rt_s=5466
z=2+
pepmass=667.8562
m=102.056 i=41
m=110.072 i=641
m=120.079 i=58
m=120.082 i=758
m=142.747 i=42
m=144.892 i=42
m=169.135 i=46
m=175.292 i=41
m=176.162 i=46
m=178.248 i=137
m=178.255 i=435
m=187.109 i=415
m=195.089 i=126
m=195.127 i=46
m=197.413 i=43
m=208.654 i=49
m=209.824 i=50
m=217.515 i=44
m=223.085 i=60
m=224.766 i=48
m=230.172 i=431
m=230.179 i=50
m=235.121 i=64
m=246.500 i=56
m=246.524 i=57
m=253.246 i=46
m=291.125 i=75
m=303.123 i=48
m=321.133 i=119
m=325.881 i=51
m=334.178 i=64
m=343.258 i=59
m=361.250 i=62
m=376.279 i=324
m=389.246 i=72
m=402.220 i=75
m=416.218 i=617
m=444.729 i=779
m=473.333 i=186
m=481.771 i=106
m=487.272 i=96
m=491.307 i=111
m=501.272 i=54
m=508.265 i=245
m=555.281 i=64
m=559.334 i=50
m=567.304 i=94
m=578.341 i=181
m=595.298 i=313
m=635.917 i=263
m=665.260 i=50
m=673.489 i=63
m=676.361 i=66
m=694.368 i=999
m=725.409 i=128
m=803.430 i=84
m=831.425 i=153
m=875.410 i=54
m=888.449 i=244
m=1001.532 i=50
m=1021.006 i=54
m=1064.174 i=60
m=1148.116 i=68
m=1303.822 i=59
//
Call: [TMT6plex]-YDSVHGIFPA - 99%
Chemical formula: C60[13C]4H92N13[15N]O17
Monoisotopic mass: 1333.6869 Da
Error: +8.2 ppm
Explained intensity: 61%
Bonds covered: 7 of 9
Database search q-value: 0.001
Taxon: Desulfitobacterium hafniense
Measured neutral mass: 1333.698 Da
Termini: one end was not made by the enzyme
Order taken from the database: Y1-D2, P9-A10
Identified fragments: 694.368 [b4+]; 444.729 [b6++]; 120.082 [immonium F]; 110.072 [immonium H]; 416.218 [b5++]; 230.172 [cleaved tag]; 187.109 [y2+]; 595.298 [b3+]; 508.265 [b2+]; 888.449 [b6+]; 831.425 [b5+]; 195.089 [internal HG]; 567.304 [a3+]; 803.430 [a5+]; 676.361 [b4-H2O+]; 334.178 [y3+]; 501.272 [b7++]; 1001.532 [b7+]

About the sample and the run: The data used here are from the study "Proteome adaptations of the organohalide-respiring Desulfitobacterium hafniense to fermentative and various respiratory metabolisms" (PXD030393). The sample was sourced from Desulfitobacterium hafniense DCB-2. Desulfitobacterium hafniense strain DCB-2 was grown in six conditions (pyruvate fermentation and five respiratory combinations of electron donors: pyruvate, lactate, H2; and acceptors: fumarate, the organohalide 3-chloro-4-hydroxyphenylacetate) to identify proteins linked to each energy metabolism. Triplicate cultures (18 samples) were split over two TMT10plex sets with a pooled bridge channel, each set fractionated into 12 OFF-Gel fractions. Sample details: strain: DCB-2; material: cells; extract: OFF-Gel peptide fraction; fraction: 04. Peptides were produced with trypsin as the protease. Fragmentation was carried out by HCD, with Orbitrap Fusion Lumos as the instrument.